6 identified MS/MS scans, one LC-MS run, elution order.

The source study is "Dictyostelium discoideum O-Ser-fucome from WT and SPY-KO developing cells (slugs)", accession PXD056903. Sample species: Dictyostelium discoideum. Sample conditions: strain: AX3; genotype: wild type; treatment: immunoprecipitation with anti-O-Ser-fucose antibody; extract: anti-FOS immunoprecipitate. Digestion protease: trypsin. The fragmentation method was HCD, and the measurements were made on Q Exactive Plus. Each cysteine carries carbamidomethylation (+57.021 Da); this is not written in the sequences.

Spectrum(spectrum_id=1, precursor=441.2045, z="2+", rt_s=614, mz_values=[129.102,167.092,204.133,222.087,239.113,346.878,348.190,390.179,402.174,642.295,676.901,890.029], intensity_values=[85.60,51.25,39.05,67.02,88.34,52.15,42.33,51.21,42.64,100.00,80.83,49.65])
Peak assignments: y1-H2O = 129.102; y2 = 204.133; b2 = 239.113; y4 = 348.190; y7^2 = 390.179; b3 = 402.174; y6 = 642.295
Best match: THYMSGGK picked at isotope +1 (confidence 99%)
Source protein: Pyruvate dehydrogenase E1 component subunit beta, mitochondrial (pdhB, Q86HX0)
Measured neutral mass: 880.394 Da (M+1 peak)

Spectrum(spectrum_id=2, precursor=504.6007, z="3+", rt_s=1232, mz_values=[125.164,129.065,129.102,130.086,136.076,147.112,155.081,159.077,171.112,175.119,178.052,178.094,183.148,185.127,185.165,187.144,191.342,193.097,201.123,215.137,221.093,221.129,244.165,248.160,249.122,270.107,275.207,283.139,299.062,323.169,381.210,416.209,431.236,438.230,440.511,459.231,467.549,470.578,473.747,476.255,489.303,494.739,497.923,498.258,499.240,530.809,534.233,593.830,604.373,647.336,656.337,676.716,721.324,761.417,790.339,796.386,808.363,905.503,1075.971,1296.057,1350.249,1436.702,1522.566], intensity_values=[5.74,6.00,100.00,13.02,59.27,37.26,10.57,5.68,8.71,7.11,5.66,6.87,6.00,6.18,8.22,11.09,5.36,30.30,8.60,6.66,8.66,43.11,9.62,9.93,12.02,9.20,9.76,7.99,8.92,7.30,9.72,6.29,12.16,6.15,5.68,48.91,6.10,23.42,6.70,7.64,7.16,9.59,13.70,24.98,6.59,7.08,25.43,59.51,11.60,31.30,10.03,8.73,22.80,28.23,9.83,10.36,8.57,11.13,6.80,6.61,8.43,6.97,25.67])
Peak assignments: y1-H2O = 129.102; y1-NH3 = 130.086; y1 = 147.112; y2 = 275.207; a4 = 431.236; b4 = 459.231; parent-H2O^3 = 498.258; y5 = 604.373; b6 = 721.324; b7-H2O = 790.339; b7 = 808.363; y8 = 905.503
Best match: RSNTFDSVESIKK picked at isotope +1 (confidence 99%)
Source protein: WAPL domain-containing protein (DDB_G0281709, Q54TJ5)
Measured neutral mass: 1510.780 Da (M+1 peak)

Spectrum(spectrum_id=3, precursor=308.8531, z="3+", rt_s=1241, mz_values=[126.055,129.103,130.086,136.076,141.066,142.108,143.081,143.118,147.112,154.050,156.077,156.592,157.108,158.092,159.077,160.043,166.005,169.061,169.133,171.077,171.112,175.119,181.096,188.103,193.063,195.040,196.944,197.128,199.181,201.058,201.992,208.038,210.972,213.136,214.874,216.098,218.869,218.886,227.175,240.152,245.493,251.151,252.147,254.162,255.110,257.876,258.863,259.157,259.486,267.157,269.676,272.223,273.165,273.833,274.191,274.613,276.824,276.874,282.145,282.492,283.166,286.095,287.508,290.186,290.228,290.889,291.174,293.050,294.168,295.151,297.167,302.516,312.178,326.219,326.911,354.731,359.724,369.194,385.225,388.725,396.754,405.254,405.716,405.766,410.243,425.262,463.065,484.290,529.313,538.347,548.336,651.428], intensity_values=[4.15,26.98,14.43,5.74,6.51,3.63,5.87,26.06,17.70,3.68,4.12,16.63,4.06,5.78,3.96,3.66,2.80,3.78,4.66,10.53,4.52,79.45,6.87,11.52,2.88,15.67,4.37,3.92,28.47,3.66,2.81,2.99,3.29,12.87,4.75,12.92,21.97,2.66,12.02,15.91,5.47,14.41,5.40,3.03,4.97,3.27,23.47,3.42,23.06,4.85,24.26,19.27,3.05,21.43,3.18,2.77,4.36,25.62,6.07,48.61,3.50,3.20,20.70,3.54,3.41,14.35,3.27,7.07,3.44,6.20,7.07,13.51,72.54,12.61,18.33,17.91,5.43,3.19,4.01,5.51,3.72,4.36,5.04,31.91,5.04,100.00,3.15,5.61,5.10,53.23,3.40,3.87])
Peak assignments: TG-H2O internal = 141.066; GL-CO internal = 143.118; y2^2 = 156.592; y1-H2O = 157.108; y1-NH3 = 158.092; TG internal = 159.077; GL internal = 171.112; y1 = 175.119; a2 = 188.103; LI-CO internal = 199.181; y3^2 = 213.136; b2 = 216.098; LI internal = 227.175; LH internal = 251.151; b3-H2O = 255.110; y4^2 = 269.676; y2-H2O = 294.168; y2-NH3 = 295.151; parent-H2O^3 = 302.516; y2 = 312.178; y5^2 = 326.219; y6^2 = 354.731; y7^2 = 405.254; y3 = 425.262; y4 = 538.347; y5 = 651.428
Best match: NTGLILHR picked at isotope +1 (confidence 99%)
Source protein: Uncharacterized protein DDB_G0288155 (DDB_G0288155, Q54JC2)
Measured neutral mass: 923.537 Da (M+1 peak)

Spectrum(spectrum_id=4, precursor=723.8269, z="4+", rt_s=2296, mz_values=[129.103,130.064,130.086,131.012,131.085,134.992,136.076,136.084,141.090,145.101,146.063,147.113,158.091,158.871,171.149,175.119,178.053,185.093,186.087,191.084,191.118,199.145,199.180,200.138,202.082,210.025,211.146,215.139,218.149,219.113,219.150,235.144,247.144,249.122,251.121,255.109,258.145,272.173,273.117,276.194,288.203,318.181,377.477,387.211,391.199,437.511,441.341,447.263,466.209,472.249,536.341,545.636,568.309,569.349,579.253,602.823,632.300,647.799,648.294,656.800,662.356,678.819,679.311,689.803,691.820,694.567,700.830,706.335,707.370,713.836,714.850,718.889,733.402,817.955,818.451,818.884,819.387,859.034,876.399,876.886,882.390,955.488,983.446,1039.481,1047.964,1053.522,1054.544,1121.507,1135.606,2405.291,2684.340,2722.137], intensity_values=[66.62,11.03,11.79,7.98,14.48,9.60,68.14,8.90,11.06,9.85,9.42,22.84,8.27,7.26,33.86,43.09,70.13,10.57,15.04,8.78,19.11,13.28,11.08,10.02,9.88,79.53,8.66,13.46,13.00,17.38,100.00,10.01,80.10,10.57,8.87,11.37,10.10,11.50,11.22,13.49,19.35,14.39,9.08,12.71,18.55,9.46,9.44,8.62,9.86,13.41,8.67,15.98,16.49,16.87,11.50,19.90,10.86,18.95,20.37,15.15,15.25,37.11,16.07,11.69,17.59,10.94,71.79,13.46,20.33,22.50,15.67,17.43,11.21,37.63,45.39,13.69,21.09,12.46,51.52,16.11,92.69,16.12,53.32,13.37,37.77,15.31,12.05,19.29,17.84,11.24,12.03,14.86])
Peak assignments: y1-NH3 = 158.091; y1 = 175.119; a2 = 219.150; b2 = 247.144; ANS-H2O internal = 255.109; ANS internal = 273.117; y2 = 288.203; b3 = 318.181; y9^2 = 602.823; y13^2 = 818.884; y13^2 iso1 = 819.387; y14^2 = 876.399; y22^3 = 882.390; y16^2 = 983.446; y17^2 = 1047.964; y18^2 = 1121.507
Best match: VFANSMFEDVDSDDDKCITREELR picked at isotope +1 (confidence 90%)
Source protein: Calcium-binding protein 4a (cbpD1, Q54RF4)
Measured neutral mass: 2891.278 Da (M+1 peak)

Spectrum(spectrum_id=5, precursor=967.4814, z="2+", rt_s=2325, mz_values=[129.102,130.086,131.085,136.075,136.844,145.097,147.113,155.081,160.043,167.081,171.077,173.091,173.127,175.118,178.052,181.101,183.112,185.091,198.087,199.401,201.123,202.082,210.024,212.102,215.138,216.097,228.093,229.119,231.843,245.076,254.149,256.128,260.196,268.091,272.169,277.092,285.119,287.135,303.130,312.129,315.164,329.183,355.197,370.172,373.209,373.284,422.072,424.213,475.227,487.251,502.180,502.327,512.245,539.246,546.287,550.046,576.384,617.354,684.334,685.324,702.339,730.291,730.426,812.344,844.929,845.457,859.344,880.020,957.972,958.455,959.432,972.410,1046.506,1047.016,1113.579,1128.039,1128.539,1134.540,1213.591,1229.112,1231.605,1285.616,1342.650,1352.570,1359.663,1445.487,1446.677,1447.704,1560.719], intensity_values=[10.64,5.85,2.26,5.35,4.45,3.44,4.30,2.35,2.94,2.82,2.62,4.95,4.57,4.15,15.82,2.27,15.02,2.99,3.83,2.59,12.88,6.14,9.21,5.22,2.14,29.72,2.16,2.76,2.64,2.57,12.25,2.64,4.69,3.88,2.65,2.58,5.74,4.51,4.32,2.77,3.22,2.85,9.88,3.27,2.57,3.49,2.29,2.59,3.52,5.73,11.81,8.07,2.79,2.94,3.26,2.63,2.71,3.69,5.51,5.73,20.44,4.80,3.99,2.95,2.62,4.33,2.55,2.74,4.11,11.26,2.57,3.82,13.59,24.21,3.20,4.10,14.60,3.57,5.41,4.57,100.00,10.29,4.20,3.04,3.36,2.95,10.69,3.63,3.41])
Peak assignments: y1-H2O = 129.102; y1-NH3 = 130.086; TA-CO internal = 145.097; y1 = 147.113; TA-H2O internal = 155.081; PS-H2O internal = 167.081; TA internal = 173.091; a2 = 173.127; b2-H2O = 183.112; PS internal = 185.091; TN-H2O internal = 198.087; b2 = 201.123; NS internal = 202.082; TN internal = 216.097; DL internal = 229.119; DE internal = 245.076; b3-H2O = 254.149; y2 = 260.196; TNS-H2O internal = 285.119; ATN internal = 287.135; TNS internal = 303.130; b4-H2O = 355.197; b4 = 373.209; y3 = 373.284; b5 = 487.251; PSSDD internal = 502.180; y4 = 502.327; y5 = 617.354; b7-H2O = 684.334; b7-NH3 = 685.324; b7 = 702.339; y6 = 730.426; y7 = 845.457; parent-H2O^2 = 957.972; parent-NH3^2 = 958.455; y10 = 1134.540; y11-H2O = 1213.591; y11 = 1231.605; y12-NH3 = 1342.650; y12 = 1359.663; y13 = 1446.677; y14 = 1560.719
Best match: VTATNSQPSSDDLDELLK picked at isotope +1 (confidence 90%)
Source protein: Paxillin-B (paxB, Q8MML5)
Measured neutral mass: 1932.948 Da (M+1 peak)

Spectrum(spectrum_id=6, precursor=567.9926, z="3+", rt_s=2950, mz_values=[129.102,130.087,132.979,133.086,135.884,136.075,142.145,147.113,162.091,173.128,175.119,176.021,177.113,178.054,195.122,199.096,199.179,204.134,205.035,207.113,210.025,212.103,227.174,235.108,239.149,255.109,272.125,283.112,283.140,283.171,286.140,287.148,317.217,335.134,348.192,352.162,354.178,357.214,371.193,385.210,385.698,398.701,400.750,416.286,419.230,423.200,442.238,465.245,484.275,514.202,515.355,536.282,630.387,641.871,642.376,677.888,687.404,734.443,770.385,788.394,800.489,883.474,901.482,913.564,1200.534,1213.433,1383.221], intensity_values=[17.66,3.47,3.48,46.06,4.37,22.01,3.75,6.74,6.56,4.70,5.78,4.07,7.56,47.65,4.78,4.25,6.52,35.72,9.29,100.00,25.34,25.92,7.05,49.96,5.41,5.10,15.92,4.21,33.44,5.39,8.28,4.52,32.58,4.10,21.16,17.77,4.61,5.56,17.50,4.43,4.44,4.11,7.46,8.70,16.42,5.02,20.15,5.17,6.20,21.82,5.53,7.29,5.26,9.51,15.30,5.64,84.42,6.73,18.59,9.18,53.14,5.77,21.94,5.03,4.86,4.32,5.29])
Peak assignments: y1-H2O = 129.102; y1-NH3 = 130.087; y1 = 147.113; II-CO internal = 199.179; y2 = 204.134; a2 = 207.113; PN internal = 212.103; II internal = 227.174; b2 = 235.108; GDV internal = 272.125; APN internal = 283.140; IGD internal = 286.140; y3 = 317.217; b3 = 348.192; APNA internal = 354.178; GDVV internal = 371.193; IGDV internal = 385.210; y8^2 = 400.750; y4 = 416.286; b4 = 419.230; y5 = 515.355; y6 = 630.387; y13^2 = 641.871; y13^2 iso1 = 642.376; y7 = 687.404; b8-H2O = 770.385; b8 = 788.394; y8 = 800.489; b9-H2O = 883.474; b9 = 901.482; y9 = 913.564
Best match: SFIAPNASIIGDVVIGK picked at isotope +1 (confidence 99%)
Source protein: Uncharacterized protein DDB_G0288155 (DDB_G0288155, Q54JC2)
Measured neutral mass: 1700.956 Da (M+1 peak)